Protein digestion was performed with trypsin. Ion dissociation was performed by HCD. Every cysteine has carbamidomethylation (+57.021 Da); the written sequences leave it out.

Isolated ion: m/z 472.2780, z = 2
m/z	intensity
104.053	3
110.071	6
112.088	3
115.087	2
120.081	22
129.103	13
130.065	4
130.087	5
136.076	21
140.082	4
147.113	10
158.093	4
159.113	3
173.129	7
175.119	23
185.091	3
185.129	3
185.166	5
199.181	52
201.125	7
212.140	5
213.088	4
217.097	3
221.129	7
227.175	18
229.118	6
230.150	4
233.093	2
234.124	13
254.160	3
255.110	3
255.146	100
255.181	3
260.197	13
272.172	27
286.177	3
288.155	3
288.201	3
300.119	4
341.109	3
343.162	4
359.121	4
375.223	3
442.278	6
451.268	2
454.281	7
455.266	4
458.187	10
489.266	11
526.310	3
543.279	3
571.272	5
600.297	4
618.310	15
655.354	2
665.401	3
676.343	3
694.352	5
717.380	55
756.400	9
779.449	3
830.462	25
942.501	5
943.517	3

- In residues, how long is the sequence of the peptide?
  The peptide is 8 residues long.

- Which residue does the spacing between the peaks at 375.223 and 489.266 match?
  It works out to 114.043, which fits asparagine (N) (residue mass 114.043).

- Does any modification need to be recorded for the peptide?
  No, there is none to report.

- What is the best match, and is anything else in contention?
  1. ILVENDLK - 99%

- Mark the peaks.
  [(147.113, "y1+"), (260.197, "y2+"), (375.223, "y3+"), (489.266, "y4+"), (618.310, "y5+"), (717.380, "y6+"), (830.462, "y7+"), (227.175, "b2+"), (129.103, "y1-H2O+"), (130.087, "y1-NH3+"), (600.297, "y5-H2O+"), (199.181, "a2+"), (341.109, "int. END-H2O"), (343.162, "int. VEN"), (359.121, "int. END"), (458.187, "int. VEND")]
Likely also present: NFPDSVTETHLR/3 at m/z 472.57, with y1+ 175.119, y2+ 288.201, y4+ 526.310, y5+ 655.354, y6+ 756.400, y8+ 942.501